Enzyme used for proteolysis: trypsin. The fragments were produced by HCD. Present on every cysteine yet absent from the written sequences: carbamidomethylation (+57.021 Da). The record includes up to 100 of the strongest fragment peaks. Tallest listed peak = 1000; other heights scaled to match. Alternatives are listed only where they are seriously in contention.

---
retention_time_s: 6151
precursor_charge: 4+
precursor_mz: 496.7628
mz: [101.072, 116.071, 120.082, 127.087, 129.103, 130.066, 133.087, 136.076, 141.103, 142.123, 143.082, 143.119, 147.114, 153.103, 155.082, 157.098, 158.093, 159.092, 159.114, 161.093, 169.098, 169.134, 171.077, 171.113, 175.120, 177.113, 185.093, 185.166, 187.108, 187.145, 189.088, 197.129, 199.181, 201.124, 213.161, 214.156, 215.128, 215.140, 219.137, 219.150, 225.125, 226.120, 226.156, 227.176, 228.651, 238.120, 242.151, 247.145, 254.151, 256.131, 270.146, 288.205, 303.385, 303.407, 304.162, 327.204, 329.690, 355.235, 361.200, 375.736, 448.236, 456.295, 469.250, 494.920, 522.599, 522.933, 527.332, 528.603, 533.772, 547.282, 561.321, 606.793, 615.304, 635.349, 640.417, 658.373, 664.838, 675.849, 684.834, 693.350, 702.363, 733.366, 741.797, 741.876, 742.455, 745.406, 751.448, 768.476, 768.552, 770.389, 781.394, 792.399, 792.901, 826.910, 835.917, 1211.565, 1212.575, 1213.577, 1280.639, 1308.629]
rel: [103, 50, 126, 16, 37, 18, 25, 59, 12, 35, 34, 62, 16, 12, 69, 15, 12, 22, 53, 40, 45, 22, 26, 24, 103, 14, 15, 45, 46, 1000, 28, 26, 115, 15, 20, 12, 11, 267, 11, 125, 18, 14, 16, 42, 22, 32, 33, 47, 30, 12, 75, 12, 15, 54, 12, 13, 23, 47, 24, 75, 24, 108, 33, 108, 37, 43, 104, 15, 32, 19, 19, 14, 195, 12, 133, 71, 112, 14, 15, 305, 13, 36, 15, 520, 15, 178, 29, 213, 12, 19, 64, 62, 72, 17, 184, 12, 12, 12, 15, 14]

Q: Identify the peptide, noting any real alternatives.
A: TLVSTPGVYERPHWWR (high, 99%)

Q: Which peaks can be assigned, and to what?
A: 127.087 [int. PG-CO], 129.103 [int. GV-CO], 136.076 [Imm-Y], 155.082 [int. PG], 157.098 [int. GV], 158.093 [y1-NH3], 159.092 [Imm-W], 159.114 [int. VS-CO], 161.093 [int. ST-CO], 169.098 [int. VS-H2O], 171.077 [int. ST-H2O], 175.120 [y1], 185.166 [int. LV-CO], 187.108 [int. VS], 187.145 [a2], 189.088 [int. ST], 197.129 [b2-H2O], 213.161 [int. LV], 215.140 [b2], 238.120 [int. TPG-H2O], 254.151 [int. PGV], 256.131 [int. TPG], 361.200 [y2], 469.250 [y6^2+], 494.920 [y11^3+], 528.603 [y12^3+], 533.772 [y7^2+], 547.282 [y3], 606.793 [y8-NH3^2+], 615.304 [y8^2+], 664.838 [y9^2+], 684.834 [y10-NH3^2+], 693.350 [y10^2+], 702.363 [int. PGVYER], 733.366 [y11-NH3^2+], 741.876 [y11^2+], 781.394 [y5], 792.399 [y12^2+], 792.901 [y12^2+ M+1], 826.910 [y13-H2O^2+], 835.917 [y13^2+], 1212.575 [y8-NH3], 1213.577 [y8-NH3 M+1]
Probably mixed in: FVSPICLR, charge 2, m/z 496.28; its peaks: 247.145 [b2], 288.205 [y2], 448.236 [y3], 561.321 [y4], 658.373 [y5], 745.406 [y6]